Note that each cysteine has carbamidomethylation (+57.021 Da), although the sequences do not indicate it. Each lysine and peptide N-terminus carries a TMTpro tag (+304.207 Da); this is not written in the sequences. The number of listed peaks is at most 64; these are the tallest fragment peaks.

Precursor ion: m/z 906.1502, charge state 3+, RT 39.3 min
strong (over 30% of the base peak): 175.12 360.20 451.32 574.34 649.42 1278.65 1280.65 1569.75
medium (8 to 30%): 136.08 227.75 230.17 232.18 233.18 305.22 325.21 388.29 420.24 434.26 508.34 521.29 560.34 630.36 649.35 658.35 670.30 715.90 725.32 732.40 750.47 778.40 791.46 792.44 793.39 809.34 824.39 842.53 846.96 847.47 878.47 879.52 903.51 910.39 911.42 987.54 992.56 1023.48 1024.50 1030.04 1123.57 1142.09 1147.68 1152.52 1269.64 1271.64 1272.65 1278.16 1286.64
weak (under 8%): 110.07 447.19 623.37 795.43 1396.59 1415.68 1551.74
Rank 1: ESHGKPGEYVLSVYSDGQR
Conf.: confident, 99%
Other candidates: none close
Mods: only the fixed ones | Elemental formula: C107[13C]14H188N28[15N]4O38 | Calculated monoisotopic mass: 2715.4113 Da | Mass error: +6.4 ppm | Intensity explained: 49% | Bonds covered: 13 of 18 | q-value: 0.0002 | Observed mass: 2715.429 Da | Residues whose order the peaks leave open: G4-K5, P6-G7, Y14-D16, G17-Q18
Assignments:
360.20 y3+
1569.75 y14+
574.34 b5++
175.12 y1+
911.42 y8+
434.26 b1+
1024.50 y9+
305.22 tag ion
658.35 b3+
715.90 b8++
1286.64 y11+
136.08 immonium Y
824.39 y7+
521.29 b2+
725.32 y6+
987.54 b13-H2O++
903.51 b11++
847.47 b10++ M+1
630.36 a3+
846.96 b10++
1271.64 b18++
1123.57 y10+
1142.09 y18++
1030.04 y16++
1147.68 b5+
1415.68 y12+
447.19 internal PGEY
110.07 immonium H
1551.74 y14-H2O+

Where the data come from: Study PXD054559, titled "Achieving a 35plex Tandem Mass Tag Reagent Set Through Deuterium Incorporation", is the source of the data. Sample species: Homo sapiens. The study extends TMTpro isobaric tagging to a 35-plex set by adding deuterium-containing reporter variants, normalising non-deuterated and deuterated channels as separate sub-plexes joined by a bridge channel. The approach was applied to compare protein expression between human cell lines and to a cysteine chemoproteomics experiment for compounds binding Pin1 cysteine-113. Conditions of this sample: material: cells. Cleavage enzyme: trypsin. How were the ions fragmented? By HCD.